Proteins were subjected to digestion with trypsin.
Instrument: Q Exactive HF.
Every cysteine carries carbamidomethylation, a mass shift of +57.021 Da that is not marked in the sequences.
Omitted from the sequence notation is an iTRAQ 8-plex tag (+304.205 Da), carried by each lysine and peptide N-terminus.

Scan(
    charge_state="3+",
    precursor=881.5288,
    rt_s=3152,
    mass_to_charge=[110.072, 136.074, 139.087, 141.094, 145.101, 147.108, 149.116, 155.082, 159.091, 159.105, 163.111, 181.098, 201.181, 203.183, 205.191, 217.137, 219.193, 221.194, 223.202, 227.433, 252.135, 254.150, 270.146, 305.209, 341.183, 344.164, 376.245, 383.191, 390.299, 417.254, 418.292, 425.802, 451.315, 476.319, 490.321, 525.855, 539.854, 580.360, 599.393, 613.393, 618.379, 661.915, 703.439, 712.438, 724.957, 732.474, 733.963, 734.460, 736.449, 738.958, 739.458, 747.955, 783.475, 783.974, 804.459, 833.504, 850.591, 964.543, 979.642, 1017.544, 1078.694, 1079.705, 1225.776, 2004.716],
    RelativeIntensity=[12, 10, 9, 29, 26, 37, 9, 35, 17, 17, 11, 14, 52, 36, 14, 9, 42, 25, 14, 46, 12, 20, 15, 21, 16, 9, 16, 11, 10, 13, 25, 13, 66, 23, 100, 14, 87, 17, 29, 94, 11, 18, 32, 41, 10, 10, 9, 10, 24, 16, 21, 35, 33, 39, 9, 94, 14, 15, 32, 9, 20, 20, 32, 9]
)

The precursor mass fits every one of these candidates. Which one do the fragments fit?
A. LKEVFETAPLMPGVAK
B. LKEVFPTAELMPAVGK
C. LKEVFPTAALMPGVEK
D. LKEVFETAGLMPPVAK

C = LKEVFPTAALMPGVEK. Matching b and y ions: 10 for A, 13 for B, 19 for C and 10 for D.

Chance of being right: 0.99
Explained peaks: {"y1": 451.315, "y2": 580.360, "y4": 736.449, "y5": 833.504, "y5^2": 417.254, "y6": 964.543, "b1": 418.292, "b2": 850.591, "b2^2": 425.802, "b3": 979.642, "b3^2": 490.321, "b4": 1078.694, "b4^2": 539.854, "b5": 1225.776, "b5^2": 613.393, "b6^2": 661.915, "b7^2": 712.438, "b8^2": 747.955, "b9^2": 783.475, "b7-H2O^2": 703.439, "b8-H2O^2": 738.958, "b8-NH3^2": 739.458, "a1": 390.299, "int PG": 155.082, "int PTA-H2O": 252.135, "int PGV": 254.150, "int PTA": 270.146, "int PTAA": 341.183, "int PGVE": 383.191, "cleaved tag": 305.209, "b9^2 13C": 783.974, "b4 13C": 1079.705}